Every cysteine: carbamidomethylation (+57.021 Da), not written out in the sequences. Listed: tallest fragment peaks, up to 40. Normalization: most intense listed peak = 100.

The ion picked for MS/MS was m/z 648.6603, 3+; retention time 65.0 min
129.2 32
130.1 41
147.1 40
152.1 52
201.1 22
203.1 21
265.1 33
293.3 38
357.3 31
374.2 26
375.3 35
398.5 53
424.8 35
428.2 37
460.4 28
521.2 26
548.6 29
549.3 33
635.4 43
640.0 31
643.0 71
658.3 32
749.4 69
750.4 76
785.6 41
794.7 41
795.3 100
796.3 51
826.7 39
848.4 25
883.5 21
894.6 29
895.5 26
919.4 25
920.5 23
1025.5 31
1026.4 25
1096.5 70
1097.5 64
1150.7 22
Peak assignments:
| m/z | ion |
|---|---|
| 147.1 | y1 |
| 357.3 | y3 |
| 428.2 | y4 |
| 658.3 | y6 |
| 795.3 | y7 |
| 398.5 | y7²⁺ |
| 894.6 | y8 |
| 1025.5 | y9 |
| 1096.5 | y10 |
| 548.6 | y10²⁺ |
| 826.7 | y15²⁺ |
| 293.3 | b2 |
| 521.2 | b4 |
| 635.4 | b5 |
| 749.4 | b6 |
| 375.3 | b6²⁺ |
| 848.4 | b7 |
| 424.8 | b7²⁺ |
| 919.4 | b8 |
| 460.4 | b8²⁺ |
| 794.7 | b14²⁺ |
| 129.2 | y1-H2O |
| 374.2 | b3-H2O |
| 152.1 | a1 |
| 265.1 | a2 |
| 643.0 | parent-H2O³⁺ |
| 796.3 | y7+i |
| 1026.4 | y9+i |
Putative peptide: (ac)-HLVENNVAMVHDDAPLK
Est. probability: 50%
Other contenders: -
Neutral mass: 1942.959 Da

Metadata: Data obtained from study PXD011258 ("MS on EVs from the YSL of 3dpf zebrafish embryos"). Sample from Danio rerio. Sample details: material: extracellular vesicles. Protein cleavage by trypsin. Setup: LTQ Orbitrap, HCD. Fragment m/z values are accurate only to about 0.5.